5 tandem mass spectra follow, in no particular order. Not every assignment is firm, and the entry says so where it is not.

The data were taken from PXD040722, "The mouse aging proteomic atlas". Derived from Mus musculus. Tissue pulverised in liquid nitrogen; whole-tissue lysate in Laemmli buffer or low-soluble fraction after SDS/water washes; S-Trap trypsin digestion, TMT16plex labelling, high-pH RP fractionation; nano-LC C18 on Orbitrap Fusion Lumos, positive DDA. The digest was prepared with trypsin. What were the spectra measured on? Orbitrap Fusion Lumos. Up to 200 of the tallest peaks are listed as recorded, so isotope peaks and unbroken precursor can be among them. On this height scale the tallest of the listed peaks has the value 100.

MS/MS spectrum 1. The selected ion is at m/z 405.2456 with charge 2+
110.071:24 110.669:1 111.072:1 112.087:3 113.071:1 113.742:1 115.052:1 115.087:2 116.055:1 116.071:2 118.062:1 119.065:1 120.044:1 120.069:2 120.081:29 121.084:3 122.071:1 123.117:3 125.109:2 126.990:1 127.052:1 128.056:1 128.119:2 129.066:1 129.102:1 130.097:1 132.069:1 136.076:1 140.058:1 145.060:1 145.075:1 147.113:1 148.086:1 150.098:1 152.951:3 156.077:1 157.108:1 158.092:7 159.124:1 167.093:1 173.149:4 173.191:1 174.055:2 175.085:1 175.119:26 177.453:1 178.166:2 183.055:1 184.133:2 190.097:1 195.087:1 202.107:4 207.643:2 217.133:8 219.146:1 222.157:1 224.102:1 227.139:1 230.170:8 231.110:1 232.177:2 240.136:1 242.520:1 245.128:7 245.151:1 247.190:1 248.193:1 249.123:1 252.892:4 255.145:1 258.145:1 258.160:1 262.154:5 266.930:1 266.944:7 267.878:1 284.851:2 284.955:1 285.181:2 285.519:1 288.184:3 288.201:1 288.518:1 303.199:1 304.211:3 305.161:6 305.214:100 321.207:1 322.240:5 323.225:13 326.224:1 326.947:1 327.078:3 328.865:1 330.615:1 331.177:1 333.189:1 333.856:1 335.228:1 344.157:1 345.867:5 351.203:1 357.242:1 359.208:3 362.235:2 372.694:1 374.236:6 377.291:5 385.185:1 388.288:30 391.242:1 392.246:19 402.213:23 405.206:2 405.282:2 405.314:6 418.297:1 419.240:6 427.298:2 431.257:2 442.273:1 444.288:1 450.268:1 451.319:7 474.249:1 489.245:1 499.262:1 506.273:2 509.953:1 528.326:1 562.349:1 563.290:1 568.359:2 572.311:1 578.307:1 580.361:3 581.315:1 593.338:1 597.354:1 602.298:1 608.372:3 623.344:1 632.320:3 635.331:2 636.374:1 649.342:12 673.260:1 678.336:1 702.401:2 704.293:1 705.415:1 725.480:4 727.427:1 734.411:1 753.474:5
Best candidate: none found

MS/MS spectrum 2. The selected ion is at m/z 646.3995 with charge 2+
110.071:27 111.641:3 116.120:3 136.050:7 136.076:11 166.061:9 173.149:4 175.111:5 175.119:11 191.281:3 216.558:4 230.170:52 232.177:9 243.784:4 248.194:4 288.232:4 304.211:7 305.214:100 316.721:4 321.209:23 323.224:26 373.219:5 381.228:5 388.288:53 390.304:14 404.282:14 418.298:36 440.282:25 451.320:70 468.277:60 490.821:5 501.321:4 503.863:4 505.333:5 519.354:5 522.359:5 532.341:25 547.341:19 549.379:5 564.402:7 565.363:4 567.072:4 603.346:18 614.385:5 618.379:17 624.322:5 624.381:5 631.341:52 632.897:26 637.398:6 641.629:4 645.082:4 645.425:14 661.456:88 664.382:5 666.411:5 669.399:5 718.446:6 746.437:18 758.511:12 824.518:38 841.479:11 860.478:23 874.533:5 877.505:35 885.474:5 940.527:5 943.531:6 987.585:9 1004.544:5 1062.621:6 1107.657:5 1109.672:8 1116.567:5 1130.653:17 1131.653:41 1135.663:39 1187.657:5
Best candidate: unassigned

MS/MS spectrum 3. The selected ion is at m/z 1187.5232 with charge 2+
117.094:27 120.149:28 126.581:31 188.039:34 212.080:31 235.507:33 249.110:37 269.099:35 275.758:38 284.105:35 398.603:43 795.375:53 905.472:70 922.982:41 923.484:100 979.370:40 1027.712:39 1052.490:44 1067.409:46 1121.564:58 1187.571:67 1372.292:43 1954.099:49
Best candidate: unassigned

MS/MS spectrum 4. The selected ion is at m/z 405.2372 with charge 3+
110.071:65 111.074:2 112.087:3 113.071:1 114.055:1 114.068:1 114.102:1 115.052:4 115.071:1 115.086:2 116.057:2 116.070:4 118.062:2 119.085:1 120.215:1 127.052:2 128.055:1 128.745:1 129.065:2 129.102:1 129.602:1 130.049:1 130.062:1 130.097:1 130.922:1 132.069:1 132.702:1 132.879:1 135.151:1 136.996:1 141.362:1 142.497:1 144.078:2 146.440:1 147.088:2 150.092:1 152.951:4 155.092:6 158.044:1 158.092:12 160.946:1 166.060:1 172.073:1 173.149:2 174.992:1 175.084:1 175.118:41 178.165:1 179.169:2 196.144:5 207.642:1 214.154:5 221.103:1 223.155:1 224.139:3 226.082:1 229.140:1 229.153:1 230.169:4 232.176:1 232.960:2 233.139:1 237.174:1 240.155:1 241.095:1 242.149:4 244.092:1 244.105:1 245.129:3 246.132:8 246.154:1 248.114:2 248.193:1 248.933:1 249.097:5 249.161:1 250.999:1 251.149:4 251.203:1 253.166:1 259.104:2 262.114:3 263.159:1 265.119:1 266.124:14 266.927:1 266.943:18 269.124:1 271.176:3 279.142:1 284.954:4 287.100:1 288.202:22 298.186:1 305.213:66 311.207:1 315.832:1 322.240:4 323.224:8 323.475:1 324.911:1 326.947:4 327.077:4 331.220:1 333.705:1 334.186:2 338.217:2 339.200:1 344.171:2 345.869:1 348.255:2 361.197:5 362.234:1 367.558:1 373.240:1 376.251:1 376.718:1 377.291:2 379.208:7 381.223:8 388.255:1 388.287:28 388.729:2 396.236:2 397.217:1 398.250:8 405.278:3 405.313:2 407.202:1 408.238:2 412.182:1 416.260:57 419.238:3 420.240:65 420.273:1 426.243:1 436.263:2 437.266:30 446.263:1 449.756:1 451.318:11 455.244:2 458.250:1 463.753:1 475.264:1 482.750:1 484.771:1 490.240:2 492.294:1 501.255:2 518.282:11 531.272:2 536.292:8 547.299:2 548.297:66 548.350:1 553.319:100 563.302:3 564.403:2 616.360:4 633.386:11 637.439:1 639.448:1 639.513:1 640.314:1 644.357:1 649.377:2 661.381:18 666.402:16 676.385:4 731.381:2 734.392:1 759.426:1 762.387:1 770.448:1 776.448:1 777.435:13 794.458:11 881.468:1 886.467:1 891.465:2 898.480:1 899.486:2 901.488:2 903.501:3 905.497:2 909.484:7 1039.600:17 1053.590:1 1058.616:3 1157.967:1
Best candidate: (+304.21)-DQIQHLR (doubtful) / (+304.21)-QDIQHLR (doubtful)
These differ by one swap of neighbours.
What each peak is (first sequence):
| m/z | ion |
|---|---|
| 110.071 | imm. H |
| 111.074 | imm. H isotope |
| 112.087 | imm. R-NH3 |
| 135.151 | tag reporter |
| 158.092 | y1-NH3 |
| 175.118 | y1 |
| 214.154 | int(QI-CO) |
| 223.155 | int(HL-CO) |
| 242.149 | int(QI) |
| 251.149 | int(HL) |
| 266.124 | int(QH) |
| 271.176 | y2-NH3 |
| 288.202 | y2 |
| 305.213 | whole tag |
| 333.705 | y5++ |
| 379.208 | int(IQH) |
| 408.238 | y3-NH3 |
| 420.240 | b1 |
| 455.244 | b5-NH3++ |
| 463.753 | b5++ |
| 492.294 | int(IQHL) |
| 531.272 | b2-NH3 |
| 536.292 | y4-NH3 |
| 548.297 | b2 |
| 553.319 | y4 |
| 633.386 | a3 |
| 644.357 | b3-NH3 |
| 649.377 | y5-NH3 |
| 661.381 | b3 |
| 666.402 | y5 |
| 777.435 | y6-NH3 |
| 794.458 | y6 |

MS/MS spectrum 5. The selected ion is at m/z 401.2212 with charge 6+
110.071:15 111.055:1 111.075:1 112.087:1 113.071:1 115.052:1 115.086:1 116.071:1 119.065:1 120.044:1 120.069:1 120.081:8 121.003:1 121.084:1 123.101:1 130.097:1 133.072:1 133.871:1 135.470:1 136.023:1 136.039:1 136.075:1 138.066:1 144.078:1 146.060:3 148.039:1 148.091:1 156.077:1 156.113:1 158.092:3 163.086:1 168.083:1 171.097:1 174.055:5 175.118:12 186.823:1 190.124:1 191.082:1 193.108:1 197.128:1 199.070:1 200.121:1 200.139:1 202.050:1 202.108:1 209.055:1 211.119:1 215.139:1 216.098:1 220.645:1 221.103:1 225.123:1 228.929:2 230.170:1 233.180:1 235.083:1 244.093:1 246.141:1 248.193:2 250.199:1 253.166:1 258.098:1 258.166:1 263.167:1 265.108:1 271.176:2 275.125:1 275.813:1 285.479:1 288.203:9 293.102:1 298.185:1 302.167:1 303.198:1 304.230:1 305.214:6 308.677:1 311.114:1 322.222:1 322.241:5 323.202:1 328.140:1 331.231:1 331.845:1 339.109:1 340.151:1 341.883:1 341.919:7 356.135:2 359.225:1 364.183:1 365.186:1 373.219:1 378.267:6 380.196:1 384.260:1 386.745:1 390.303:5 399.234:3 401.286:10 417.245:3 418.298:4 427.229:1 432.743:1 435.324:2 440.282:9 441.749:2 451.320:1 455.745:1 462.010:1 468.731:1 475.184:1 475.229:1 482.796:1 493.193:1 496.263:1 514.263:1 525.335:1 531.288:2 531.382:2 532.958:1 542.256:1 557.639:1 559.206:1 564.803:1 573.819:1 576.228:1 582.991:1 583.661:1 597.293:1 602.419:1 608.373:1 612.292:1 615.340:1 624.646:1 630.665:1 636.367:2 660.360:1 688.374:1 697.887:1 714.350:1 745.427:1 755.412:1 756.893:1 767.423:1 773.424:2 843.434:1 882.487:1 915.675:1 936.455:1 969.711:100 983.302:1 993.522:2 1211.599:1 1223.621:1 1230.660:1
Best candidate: no peptide assigned